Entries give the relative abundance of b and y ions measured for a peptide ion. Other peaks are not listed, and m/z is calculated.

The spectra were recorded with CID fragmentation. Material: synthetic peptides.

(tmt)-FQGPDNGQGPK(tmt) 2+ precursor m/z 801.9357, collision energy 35
376.276	9	y_1
377.239	24	b_1
472.754	1	y_7++
473.328	21	y_2
505.297	31	b_2
530.350	33	y_3
562.319	15	b_3
613.820	1	y_10++
658.409	6	y_4
659.371	2	b_4
715.430	19	y_5
774.398	100	b_5
829.473	83	y_6
888.441	13	b_6
944.500	4	y_7
945.463	7	b_7
1041.553	14	y_8
1073.521	21	b_8
1098.574	32	y_9
1130.543	15	b_9
1226.633	4	y_10
1227.596	4	b_10

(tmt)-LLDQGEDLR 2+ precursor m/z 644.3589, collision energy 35
288.203	63	y_2
343.254	5	b_1
403.230	3	y_3
456.338	4	b_2
571.365	49	b_3
589.294	1	y_5
699.424	9	b_4
717.353	26	y_6
756.445	1	b_5
832.380	3	y_7
885.488	7	b_6
945.464	6	y_8
1000.515	100	b_7
1113.599	4	b_8

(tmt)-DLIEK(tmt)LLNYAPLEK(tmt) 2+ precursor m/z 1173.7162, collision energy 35
345.197	5	b_1
376.276	26	y_1
458.281	8	b_2
505.318	10	y_2
532.303	3	y_7++
571.365	14	b_3
618.402	6	y_3
642.421	2	b_7++
699.442	13	b_8++
700.408	20	b_4
715.455	100	y_4
780.974	17	b_9++
786.492	39	y_5
816.492	22	b_10++
824.016	12	y_10++
865.019	10	b_11++
888.537	5	y_11++
921.561	6	b_12++
945.079	8	y_12++
949.556	32	y_6
986.082	15	b_13++
1001.621	70	y_13++
1057.666	51	b_5
1063.599	43	y_7
1176.683	3	y_8
1283.834	24	b_7
1289.767	15	y_9
1397.877	42	b_8
1560.940	37	b_9
1631.977	57	b_10
1647.025	9	y_10
1776.067	4	y_11
1842.114	5	b_12
1889.151	2	y_12
1971.157	15	b_13

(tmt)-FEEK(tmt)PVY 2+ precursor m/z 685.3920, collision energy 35
377.239	10	b_1
378.202	4	y_3
496.794	67	b_4++
506.281	24	b_2
545.321	17	b_5++
594.855	100	b_6++
635.324	35	b_3
735.460	26	y_4
864.503	19	y_5
992.582	12	b_4
993.545	19	y_6

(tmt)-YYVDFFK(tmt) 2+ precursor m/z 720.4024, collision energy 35
376.276	13	y_1
393.234	17	b_1
523.344	12	y_2
524.289	4	y_6++
556.297	24	b_2
655.365	27	b_3
670.413	100	y_3
770.392	78	b_4
785.440	22	y_4
884.508	17	y_5
917.461	9	b_5
1047.571	24	y_6
1064.529	6	b_6

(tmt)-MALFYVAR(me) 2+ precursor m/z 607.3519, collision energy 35
189.135	23	y_1
260.172	3	y_2
359.240	4	y_3
361.211	37	b_1
432.248	40	b_2
522.303	15	y_4
545.332	41	b_3
669.372	36	y_5
692.400	80	b_4
782.456	43	y_6
853.493	85	y_7
855.464	100	b_5
954.532	71	b_6
1025.569	81	b_7

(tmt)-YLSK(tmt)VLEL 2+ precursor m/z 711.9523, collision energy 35
393.234	10	b_1
475.807	16	b_4++
506.318	7	b_2
525.342	43	b_5++
581.884	53	b_6++
593.350	4	b_3
646.405	100	b_7++
830.555	3	y_5
917.587	13	y_6
950.608	1	b_4
1030.671	14	y_7
1049.676	2	b_5